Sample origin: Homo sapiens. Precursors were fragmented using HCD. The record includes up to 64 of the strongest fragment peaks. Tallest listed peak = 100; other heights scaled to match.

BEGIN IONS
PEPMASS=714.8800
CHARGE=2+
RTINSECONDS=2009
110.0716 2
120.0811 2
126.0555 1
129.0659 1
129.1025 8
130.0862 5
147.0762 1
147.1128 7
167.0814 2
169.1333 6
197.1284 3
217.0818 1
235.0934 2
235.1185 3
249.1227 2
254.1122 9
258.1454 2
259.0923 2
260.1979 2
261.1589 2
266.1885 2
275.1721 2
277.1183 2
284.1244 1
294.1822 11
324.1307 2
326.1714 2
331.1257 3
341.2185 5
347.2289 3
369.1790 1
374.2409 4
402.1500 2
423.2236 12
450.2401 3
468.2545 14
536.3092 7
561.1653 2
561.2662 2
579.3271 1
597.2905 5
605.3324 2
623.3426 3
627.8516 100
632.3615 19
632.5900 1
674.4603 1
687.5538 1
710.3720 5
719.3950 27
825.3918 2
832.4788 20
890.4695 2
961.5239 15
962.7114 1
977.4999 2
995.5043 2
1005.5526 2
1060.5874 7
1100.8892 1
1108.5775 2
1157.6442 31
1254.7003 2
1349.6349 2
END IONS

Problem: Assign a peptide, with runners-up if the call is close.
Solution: SSPPVEISPSTSLK (high)

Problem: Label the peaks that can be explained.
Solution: 147.11 = y1 | 260.20 = y2 | 347.23 = y3 | 632.36 = y6 | 719.40 = y7 | 832.48 = y8 | 961.52 = y9 | 1060.59 = y10 | 1157.64 = y11 | 579.33 = y11^2 | 1254.70 = y12 | 627.85 = y12^2 | 369.18 = b4 | 597.29 = b6 | 710.37 = b7 | 129.10 = y1-H2O | 130.09 = y1-NH3 | 254.11 = b3-H2O | 450.24 = b5-H2O | 147.08 = a2 | 169.13 = internal PV-CO | 197.13 = internal PV | 294.18 = internal PPV | 326.17 = internal PVE | 423.22 = internal PPVE | 536.31 = internal PPVEI | 623.34 = internal PPVEIS